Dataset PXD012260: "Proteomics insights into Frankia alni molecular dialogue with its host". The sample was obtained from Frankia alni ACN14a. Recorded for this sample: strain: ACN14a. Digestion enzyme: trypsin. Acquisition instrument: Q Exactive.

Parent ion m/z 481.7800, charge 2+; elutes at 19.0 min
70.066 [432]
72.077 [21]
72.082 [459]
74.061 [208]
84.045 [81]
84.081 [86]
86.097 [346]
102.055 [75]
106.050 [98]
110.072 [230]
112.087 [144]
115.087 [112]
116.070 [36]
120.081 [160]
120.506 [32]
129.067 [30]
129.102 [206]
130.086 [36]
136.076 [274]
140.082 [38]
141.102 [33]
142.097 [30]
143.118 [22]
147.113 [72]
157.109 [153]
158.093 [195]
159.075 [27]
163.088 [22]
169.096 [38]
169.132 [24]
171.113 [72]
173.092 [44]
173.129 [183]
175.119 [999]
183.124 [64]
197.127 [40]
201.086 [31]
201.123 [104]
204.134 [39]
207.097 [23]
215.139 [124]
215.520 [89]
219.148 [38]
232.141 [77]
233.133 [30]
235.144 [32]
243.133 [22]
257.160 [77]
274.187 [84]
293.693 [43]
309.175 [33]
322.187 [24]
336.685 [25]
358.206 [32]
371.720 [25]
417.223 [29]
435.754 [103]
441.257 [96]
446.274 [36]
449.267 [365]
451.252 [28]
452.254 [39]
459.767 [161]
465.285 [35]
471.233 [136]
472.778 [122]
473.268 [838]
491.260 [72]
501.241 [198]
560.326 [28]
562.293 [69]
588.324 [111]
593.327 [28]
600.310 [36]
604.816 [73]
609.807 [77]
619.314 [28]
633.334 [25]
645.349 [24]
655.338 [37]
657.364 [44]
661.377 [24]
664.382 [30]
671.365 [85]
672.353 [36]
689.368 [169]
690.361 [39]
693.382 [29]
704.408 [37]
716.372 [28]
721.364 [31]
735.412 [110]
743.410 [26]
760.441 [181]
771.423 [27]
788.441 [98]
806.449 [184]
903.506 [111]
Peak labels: 175.119 [y_1], 473.268 [precursor-NH3²⁺], 72.082 [imm(V)], 74.061 [imm(T)], 158.093 [y_1-NH3], 806.449 [y_8], 760.441 [a_8], 689.368 [b_7], 120.081 [imm(F)], 157.109 [y_1-H2O], 112.087 [imm(R-NH3)], 472.778 [precursor-H2O²⁺], 588.324 [b_6], 735.412 [y_7], 788.441 [b_8], 441.257 [b_5], 671.365 [b_7-H2O], 274.187 [y_2], 257.160 [y_2-NH3], 672.353 [b_7-NH3], 358.206 [y_3-NH3], 664.382 [y_6], 560.326 [a_6], 771.423 [b_8-NH3], 661.377 [a_7]
Putative IDs:
- RAAAAFTVR (confident, 99%)
Modifications: none
Formula: C42H71N15O11
Intensity explained: 46%
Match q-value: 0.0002
Source protein: DUF1015 domain-containing protein (FRAAL5189, Q0RFB7)
Protein positions: 273-281
Protein's organism: Frankia alni
Neutral mass: 961.545 Da
Stretches of unproven order: none